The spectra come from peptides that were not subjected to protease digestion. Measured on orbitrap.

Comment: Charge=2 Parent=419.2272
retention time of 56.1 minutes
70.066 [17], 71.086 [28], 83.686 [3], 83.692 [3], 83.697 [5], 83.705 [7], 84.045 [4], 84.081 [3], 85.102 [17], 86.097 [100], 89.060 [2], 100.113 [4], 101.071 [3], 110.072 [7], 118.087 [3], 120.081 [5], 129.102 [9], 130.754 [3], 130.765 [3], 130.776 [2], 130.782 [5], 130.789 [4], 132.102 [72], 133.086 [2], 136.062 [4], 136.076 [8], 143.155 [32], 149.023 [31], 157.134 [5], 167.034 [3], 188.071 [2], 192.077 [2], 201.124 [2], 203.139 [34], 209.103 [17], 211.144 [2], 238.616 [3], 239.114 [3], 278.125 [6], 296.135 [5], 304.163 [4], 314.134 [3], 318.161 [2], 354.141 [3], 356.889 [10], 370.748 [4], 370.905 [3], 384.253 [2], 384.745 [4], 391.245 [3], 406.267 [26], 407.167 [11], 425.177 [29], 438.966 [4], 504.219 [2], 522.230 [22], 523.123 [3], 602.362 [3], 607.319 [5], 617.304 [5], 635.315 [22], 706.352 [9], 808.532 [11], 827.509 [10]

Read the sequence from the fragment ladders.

Charge 2+ and m/z 419.2272 put the neutral mass of the precursor at 836.440 Da.

b ladder, read from the N-terminal end, beginning with a proton (1.007):
b2 209.103: +208.096 = a mass that would fit A + H
b3 296.135: +87.032 = S
b4 425.177: +129.042 = E
b5 522.230: +97.053 = P
b6 635.315: +113.085 = L/I
b7 706.352: +71.037 = A
Spacing between the final b ion and MH+ minus water: 113.08 = L/I

Putting the steps together: (208.096 Da)SEPLAL. This is not a full sequence. L stands for leucine or isoleucine, which have the same mass.

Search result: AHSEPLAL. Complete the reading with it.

208.096: AH, 208.096 by calculation
Calculated mass 836.439 Da; observed 836.440 Da.

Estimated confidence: confident
Fragment assignments: 86.097: immonium L/I | 132.102: y1 | 203.139: y2 | 425.177: b4 | 522.230: b5 | 635.315: b6 | 209.103: b2 | 70.066: immonium P | 407.167: b4-H2O | 706.352: b7 | 110.072: immonium H | 278.125: b3-H2O | 296.135: b3 | 607.319: a6 | 617.304: b6-H2O | 84.045: immonium E-H2O | 314.134: internal-SEP | 354.141: internal-HSE | 211.144: internal-PL | 504.219: b5-H2O | 318.161: b6²⁺